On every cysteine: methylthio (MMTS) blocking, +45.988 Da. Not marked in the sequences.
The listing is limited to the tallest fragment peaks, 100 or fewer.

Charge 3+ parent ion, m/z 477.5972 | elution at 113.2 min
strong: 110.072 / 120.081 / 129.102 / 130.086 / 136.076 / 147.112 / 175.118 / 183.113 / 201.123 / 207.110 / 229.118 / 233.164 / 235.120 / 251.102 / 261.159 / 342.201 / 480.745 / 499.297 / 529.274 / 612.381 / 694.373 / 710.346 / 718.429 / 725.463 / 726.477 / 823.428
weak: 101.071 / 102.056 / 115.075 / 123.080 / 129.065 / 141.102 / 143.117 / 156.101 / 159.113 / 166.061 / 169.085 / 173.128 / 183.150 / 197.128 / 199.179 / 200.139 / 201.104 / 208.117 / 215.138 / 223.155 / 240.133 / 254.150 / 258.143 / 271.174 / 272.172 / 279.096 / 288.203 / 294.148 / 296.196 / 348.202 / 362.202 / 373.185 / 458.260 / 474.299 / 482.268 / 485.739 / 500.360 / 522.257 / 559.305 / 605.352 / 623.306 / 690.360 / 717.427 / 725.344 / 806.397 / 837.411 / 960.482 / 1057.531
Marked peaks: 147.112 y(1); 362.202 y(3); 623.306 y(5); 710.346 y(6); 823.428 y(7); 960.482 y(8); 480.745 y(8)(2+); 1057.531 y(9); 529.274 y(9)(2+); 261.159 b(2); 129.102 y(1)-H2O; 130.086 y(1)-NH3; 258.143 y(2)-NH3; 806.397 y(7)-NH3; 233.164 a(2); 348.202 internal-IPH; 101.071 imm(Q); 110.072 imm(H); 120.081 imm(F)
Peptide: IFIPHLSNFSQK, confident, 99%
Formula: C68H103N17O17; Monoisotopic mass: 1429.7718 Da; Precursor error: -1.4 ppm; Matched intensity: 34%; Cleavages seen: 8 of 11; Source protein: Protein ECM27 (ECM27, P47144); Precursor neutral mass: 1429.770 Da; Residues the ladder does not order: I1-F2, N8-F9, S10-Q11
Probably co-isolated: DILLPNIR, charge 2, m/z 477.29; its peaks: 175.118 y(1); 229.118 b(2); 288.203 y(2); 342.201 b(3); 499.297 y(4); 612.381 y(5); 725.463 y(6)

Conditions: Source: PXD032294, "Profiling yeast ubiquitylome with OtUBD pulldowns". In terms of species, the sample is from Saccharomyces cerevisiae. Sample conditions: material: whole cell lysate, affinity pulldown eluate; medium: YPD; time: mid-exponential phase. Proteins were digested with trypsin. Data were collected on Q Exactive.